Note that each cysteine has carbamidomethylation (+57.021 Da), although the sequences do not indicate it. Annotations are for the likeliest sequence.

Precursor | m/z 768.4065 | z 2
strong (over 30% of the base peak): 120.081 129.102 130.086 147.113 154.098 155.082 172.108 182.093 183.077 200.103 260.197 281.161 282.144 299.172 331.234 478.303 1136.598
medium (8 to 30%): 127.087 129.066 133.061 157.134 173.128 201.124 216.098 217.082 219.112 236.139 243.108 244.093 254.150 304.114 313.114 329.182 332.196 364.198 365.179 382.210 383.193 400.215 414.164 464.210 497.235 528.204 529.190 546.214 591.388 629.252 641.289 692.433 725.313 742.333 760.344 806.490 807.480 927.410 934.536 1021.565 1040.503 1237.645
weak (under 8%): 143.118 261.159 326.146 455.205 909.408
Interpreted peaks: 147.113 y1; 260.197 y2; 331.234 y3; 478.303 y4; 591.388 y5; 692.433 y6; 934.536 y8; 1021.565 y9; 1136.598 y10; 1237.645 y11; 200.103 b2; 299.172 b3; 400.215 b4; 129.102 y1-18; 130.086 y1-17; 182.093 b2-18; 183.077 b2-17; 281.161 b3-18; 282.144 b3-17; 382.210 b4-18; 383.193 b4-17; 497.235 b5-18; 927.410 b9-18; 1040.503 b10-18; 172.108 a2; 173.128 VT-28 internal; 201.124 VT internal; 216.098 SQ internal; 217.082 TN(+0.98) internal; 219.112 FA internal; 243.108 QN internal; 261.159 LF internal; 304.114 TN(+0.98)S internal; 329.182 NTL internal; 332.196 LFA internal; 120.081 immonium F
Likeliest peptide: QAVTN(+0.98)SQNTLFAIK
Probability correct: 99%
Calculated mass: 1534.7991 Da | Backbone bonds with an ion: 11 of 13 | Protein match: Chaperone protein DnaK (dnaK, B4F2V5) | Location: 57-70 | Stretches of unproven order: Q1-A2, Q7-N8

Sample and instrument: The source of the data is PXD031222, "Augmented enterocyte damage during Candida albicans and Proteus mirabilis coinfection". Species in the dataset: Candida albicans and Proteus mirabilis HI4320. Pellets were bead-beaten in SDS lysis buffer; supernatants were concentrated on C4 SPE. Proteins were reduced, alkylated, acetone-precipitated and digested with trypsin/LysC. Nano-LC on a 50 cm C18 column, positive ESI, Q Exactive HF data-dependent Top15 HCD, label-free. Experimental condition: strain: HI4320; medium: KBM cell culture medium; treatment: none (unconditioned medium); time: 5 h. The proteins underwent trypsin digestion. The mass spectrometer was Q Exactive HF.